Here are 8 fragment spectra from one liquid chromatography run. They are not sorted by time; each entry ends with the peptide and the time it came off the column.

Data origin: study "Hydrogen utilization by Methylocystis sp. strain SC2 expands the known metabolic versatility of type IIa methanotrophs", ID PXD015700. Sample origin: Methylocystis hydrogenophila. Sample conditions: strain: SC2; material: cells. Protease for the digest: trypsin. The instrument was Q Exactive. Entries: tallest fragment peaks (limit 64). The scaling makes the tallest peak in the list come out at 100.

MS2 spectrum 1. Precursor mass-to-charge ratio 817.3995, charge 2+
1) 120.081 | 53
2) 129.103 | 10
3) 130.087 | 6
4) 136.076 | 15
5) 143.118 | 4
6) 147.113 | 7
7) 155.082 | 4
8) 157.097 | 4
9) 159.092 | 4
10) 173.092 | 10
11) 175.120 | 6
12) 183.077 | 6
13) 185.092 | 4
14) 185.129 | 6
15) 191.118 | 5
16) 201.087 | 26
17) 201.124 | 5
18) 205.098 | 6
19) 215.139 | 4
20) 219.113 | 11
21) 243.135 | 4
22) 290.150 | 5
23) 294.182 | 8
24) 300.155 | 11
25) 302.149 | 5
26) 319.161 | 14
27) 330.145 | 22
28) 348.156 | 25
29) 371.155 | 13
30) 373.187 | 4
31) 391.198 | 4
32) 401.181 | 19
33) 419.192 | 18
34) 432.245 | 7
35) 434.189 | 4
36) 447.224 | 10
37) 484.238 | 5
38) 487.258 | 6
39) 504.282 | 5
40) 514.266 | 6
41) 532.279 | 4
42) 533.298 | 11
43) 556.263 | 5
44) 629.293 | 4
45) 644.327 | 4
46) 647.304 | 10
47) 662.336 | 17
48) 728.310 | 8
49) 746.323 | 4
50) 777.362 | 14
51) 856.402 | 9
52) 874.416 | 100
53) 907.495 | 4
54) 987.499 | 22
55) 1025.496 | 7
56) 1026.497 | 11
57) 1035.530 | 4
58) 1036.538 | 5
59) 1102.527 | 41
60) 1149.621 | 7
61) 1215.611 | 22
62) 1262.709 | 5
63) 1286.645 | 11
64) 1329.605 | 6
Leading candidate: EAFALDLPDETIGDK
Conf.: 0.99
Annotation:
147.11 y1+
319.16 y3+
432.25 y4+
533.30 y5+
662.34 y6+
777.36 y7+
874.42 y8+
987.50 y9+
1102.53 y10+
1215.61 y11+
1286.65 y12+
201.09 b2+
348.16 b3+
419.19 b4+
532.28 b5+
647.30 b6+
129.10 y1-H2O+
130.09 y1-NH3+
644.33 y6-H2O+
856.40 y8-H2O+
183.08 b2-H2O+
330.15 b3-H2O+
401.18 b4-H2O+
514.27 b5-H2O+
629.29 b6-H2O+
173.09 a2+
391.20 a4+
504.28 a5+
185.13 int AL
191.12 int AF-CO
215.14 int TI
219.11 int AF
290.15 int AFA
300.16 int ALD
447.22 int FALD
556.26 int PDETI
120.08 immonium F
Recorded at 83.7 min

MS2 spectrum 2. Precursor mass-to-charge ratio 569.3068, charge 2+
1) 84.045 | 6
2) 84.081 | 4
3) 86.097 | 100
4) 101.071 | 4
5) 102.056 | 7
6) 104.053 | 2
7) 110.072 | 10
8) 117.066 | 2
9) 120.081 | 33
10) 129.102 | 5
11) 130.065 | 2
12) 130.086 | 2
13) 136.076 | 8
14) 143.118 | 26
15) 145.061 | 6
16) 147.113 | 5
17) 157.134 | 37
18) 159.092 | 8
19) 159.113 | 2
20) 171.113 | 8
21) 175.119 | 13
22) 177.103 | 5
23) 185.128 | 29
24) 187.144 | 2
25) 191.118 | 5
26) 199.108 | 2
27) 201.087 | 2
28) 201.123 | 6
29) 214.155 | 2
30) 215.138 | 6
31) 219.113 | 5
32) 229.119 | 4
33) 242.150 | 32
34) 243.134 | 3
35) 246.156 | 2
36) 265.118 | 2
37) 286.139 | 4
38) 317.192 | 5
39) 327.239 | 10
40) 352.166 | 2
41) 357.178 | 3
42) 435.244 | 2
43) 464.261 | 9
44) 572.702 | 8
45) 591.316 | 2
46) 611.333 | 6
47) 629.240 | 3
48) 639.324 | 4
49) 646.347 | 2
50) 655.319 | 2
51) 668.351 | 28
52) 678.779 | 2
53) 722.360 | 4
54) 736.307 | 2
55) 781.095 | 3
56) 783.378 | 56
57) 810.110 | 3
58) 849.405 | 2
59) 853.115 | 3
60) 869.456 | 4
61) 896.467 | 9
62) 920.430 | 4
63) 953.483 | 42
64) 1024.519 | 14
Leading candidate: LAGIDGFFAAR
Conf.: 0.99
Annotation:
175.12 y1+
246.16 y2+
317.19 y3+
464.26 y4+
611.33 y5+
668.35 y6+
783.38 y7+
896.47 y8+
953.48 y9+
1024.52 y10+
185.13 b2+
242.15 b3+
157.13 a2+
214.16 a3+
143.12 int GI-CO
171.11 int GI
191.12 int FA-CO
201.12 int ID-CO
219.11 int FA
229.12 int ID
286.14 int GID
352.17 int GFF
357.18 int AGID
86.10 immonium L/I
120.08 immonium F
Recorded at 84.2 min

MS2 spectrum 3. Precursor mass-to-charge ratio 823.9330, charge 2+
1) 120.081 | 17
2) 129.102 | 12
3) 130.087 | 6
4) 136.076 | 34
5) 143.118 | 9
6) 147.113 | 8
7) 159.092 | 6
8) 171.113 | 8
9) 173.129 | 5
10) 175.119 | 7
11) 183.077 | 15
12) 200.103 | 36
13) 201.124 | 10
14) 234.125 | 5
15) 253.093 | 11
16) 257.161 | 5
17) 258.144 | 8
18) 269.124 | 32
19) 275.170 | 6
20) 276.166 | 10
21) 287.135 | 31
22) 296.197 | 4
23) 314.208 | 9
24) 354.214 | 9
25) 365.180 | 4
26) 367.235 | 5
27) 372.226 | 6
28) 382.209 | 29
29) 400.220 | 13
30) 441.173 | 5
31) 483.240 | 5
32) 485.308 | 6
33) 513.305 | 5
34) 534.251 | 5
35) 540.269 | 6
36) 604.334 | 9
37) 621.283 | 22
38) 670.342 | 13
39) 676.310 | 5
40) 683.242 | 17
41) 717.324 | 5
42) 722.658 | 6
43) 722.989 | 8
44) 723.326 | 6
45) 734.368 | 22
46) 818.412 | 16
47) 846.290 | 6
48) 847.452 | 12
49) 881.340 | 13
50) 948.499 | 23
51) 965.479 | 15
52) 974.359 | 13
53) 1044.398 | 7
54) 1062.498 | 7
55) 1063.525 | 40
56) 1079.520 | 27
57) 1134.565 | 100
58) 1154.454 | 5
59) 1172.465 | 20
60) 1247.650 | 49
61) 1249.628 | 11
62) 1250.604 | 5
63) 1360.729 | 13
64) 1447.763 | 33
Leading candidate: AQSLIADTLLSEETR
Conf.: 0.99
Annotation:
175.12 y1+
276.17 y2+
534.25 y4+
621.28 y5+
734.37 y6+
847.45 y7+
948.50 y8+
1063.53 y9+
1134.57 y10+
1247.65 y11+
1360.73 y12+
1447.76 y13+
200.10 b2+
287.14 b3+
400.22 b4+
513.31 b5+
183.08 b2-NH3+
269.12 b3-H2O+
382.21 b4-H2O+
372.23 a4+
485.31 a5+
173.13 int SL-CO
201.12 int SL
296.20 int SLI-H2O
314.21 int SLI
Recorded at 83.0 min

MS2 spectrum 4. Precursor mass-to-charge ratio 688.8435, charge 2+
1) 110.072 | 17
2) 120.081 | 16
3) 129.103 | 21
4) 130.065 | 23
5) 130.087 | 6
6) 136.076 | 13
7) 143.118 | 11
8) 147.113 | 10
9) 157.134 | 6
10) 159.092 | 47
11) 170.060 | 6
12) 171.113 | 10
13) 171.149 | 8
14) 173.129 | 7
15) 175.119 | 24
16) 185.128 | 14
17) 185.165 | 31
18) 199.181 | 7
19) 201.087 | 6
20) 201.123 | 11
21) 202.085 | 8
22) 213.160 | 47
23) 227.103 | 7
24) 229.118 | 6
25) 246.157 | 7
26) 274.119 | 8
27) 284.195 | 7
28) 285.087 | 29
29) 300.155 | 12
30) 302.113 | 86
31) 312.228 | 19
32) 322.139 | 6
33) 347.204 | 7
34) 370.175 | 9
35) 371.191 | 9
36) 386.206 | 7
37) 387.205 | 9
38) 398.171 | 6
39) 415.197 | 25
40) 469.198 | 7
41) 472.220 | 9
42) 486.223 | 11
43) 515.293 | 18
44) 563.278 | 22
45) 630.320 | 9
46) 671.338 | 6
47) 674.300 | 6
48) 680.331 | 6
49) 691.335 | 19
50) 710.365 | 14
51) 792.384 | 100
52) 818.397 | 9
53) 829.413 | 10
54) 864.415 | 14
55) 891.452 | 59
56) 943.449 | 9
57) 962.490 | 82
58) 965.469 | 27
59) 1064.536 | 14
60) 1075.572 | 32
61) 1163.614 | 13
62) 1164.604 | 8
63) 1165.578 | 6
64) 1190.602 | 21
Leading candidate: WDIAVTQSETAR
Conf.: 0.99
Annotation:
175.12 y1+
246.16 y2+
347.20 y3+
563.28 y5+
691.34 y6+
792.38 y7+
891.45 y8+
962.49 y9+
1075.57 y10+
1190.60 y11+
302.11 b2+
415.20 b3+
274.12 a2+
387.21 a3+
680.33 p-NH3++
143.12 int AV-CO
157.13 int IA-CO
171.11 int AV
173.13 int VT-CO
185.13 int IA
201.12 int VT
229.12 int DI
284.20 int IAV
300.16 int DIA
159.09 immonium W
Likely interfering peptide: IVVVTAYDAPTAR [z=2] - b2+ 213.16, b3+ 312.23, y5+ 515.29, y6+ 630.32, y8+ 864.42, y9+ 965.47, y10+ 1064.54
Recorded at 57.3 min

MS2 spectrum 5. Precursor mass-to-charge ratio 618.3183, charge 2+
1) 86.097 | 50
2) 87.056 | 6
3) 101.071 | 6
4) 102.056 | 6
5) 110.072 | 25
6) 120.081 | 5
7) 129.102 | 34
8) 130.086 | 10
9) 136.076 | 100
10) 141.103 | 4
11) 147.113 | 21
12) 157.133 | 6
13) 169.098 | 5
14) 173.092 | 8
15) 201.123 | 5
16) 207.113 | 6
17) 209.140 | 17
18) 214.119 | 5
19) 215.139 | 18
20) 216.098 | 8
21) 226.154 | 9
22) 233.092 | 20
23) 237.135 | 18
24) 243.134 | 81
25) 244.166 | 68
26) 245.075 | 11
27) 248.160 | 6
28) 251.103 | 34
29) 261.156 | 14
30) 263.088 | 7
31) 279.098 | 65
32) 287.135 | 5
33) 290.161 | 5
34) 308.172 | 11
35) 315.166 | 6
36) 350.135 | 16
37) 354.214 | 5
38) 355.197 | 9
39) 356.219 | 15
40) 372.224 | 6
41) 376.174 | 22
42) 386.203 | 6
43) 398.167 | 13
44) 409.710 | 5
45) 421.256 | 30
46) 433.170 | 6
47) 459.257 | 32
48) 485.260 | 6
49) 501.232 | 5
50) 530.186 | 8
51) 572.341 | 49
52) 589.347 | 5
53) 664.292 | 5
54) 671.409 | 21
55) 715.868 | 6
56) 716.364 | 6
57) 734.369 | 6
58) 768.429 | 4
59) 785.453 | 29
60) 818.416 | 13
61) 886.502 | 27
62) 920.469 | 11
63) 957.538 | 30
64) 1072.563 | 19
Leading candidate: YDATNVISQPK
Conf.: 0.99
Annotation:
147.11 y1+
244.17 y2+
372.22 y3+
459.26 y4+
572.34 y5+
671.41 y6+
785.45 y7+
886.50 y8+
957.54 y9+
1072.56 y10+
279.10 b2+
350.14 b3+
664.29 b6+
129.10 y1-H2O+
130.09 y1-NH3+
226.15 y2-H2O+
354.21 y3-H2O+
355.20 y3-NH3+
768.43 y7-NH3+
433.17 b4-H2O+
251.10 a2+
173.09 int AT
201.12 int IS
214.12 int NV
216.10 int TN
287.14 int ATN
315.17 int TNV
386.20 int ATNV
86.10 immonium L/I
87.06 immonium N
101.07 immonium Q
136.08 immonium Y
Recorded at 40.8 min

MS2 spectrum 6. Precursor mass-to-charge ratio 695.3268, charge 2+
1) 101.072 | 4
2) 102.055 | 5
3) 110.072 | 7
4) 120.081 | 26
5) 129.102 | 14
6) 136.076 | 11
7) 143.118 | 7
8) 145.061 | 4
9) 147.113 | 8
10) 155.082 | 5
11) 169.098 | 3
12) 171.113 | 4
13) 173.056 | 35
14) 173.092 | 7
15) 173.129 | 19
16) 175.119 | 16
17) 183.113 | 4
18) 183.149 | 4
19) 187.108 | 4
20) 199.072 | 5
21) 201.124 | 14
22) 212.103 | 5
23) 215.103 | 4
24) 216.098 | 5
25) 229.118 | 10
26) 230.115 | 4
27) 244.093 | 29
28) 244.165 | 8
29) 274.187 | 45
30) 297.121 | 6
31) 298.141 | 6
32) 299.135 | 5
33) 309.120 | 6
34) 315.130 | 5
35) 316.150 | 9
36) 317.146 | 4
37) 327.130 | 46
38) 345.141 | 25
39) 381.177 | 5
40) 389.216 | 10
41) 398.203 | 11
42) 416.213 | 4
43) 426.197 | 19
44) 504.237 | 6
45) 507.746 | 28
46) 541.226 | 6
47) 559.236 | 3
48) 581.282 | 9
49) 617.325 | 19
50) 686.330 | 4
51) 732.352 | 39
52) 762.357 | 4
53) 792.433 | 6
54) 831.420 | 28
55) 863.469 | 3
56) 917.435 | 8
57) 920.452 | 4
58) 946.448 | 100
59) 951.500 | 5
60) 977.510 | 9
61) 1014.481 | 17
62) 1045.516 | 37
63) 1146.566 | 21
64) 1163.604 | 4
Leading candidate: DGATVDVDIDDVR
Conf.: 0.99
Annotation:
175.12 y1+
274.19 y2+
389.22 y3+
504.24 y4+
617.33 y5+
732.35 y6+
831.42 y7+
416.21 y7++
946.45 y8+
1045.52 y9+
1146.57 y10+
173.06 b2+
244.09 b3+
345.14 b4+
559.24 b6+
327.13 b4-H2O+
426.20 b5-H2O+
541.23 b6-H2O+
145.06 a2+
216.10 a3+
317.15 a4+
155.08 int AT-H2O
173.09 int AT
173.13 int TV-CO
183.11 int TV-H2O
187.11 int VD-CO
201.12 int TV
212.10 int GAT-H2O
215.10 int VD
229.12 int DI
230.12 int GAT
298.14 int TVD-H2O
316.15 int TVD
Recorded at 58.9 min

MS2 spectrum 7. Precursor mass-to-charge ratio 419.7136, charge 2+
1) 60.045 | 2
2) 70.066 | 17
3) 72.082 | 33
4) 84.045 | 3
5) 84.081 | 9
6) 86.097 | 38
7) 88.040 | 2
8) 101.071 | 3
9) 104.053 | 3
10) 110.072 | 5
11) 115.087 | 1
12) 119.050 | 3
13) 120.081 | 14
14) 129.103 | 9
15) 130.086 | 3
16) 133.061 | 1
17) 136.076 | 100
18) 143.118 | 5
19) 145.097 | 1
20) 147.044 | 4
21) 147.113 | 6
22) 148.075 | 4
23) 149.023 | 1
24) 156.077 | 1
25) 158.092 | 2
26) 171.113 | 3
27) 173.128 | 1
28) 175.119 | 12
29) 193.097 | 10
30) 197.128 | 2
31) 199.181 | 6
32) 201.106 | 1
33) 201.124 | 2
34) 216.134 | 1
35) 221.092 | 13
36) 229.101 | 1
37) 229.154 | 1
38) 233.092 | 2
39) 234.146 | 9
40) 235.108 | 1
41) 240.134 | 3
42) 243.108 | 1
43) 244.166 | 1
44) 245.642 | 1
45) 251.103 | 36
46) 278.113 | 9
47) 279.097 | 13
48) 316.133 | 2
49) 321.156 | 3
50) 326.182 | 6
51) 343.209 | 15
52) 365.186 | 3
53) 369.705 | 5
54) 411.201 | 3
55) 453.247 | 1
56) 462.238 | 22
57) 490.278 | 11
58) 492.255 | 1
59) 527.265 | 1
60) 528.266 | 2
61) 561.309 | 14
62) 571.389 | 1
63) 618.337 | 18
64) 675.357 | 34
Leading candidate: YGGAFPAR
Conf.: 0.99
Annotation:
175.12 y1+
343.21 y3+
490.28 y4+
245.64 y4++
561.31 y5+
618.34 y6+
675.36 y7+
221.09 b2+
278.11 b3+
158.09 y1-NH3+
326.18 y3-NH3+
193.10 a2+
411.20 p-NH3++
70.07 immonium P
120.08 immonium F
136.08 immonium Y
Recorded at 31.5 min

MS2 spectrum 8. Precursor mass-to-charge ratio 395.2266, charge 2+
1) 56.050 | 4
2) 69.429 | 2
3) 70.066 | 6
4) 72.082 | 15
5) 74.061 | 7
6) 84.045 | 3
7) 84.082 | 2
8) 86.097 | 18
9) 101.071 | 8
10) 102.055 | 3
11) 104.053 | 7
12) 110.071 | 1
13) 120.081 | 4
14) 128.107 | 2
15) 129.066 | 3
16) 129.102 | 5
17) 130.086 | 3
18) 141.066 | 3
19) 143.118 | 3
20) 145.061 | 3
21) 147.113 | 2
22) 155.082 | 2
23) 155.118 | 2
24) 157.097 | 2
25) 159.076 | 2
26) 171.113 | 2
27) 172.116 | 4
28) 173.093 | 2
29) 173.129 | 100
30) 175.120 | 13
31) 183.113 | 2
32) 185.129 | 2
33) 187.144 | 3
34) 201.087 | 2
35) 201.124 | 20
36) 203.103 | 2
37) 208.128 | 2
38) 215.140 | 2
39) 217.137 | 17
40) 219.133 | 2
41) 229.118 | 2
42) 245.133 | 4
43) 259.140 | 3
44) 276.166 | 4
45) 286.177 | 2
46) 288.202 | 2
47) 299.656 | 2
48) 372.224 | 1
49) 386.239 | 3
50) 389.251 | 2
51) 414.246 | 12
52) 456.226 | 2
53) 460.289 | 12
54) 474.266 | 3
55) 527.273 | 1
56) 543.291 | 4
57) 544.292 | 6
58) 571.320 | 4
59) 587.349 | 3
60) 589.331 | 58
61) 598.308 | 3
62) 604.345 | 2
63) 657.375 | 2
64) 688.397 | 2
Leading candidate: TVEALTR
Conf.: 0.99
Annotation:
175.12 y1+
276.17 y2+
389.25 y3+
460.29 y4+
589.33 y5+
688.40 y6+
201.12 b2+
259.14 y2-NH3+
372.22 y3-NH3+
571.32 y5-H2O+
183.11 b2-H2O+
74.06 a1+
173.13 a2+
173.09 int EA-CO
185.13 int AL
187.14 int LT-CO
201.09 int EA
215.14 int LT
229.12 int VE
286.18 int ALT
72.08 immonium V
84.05 immonium E-H2O
86.10 immonium L/I
102.06 immonium E
Recorded at 24.8 min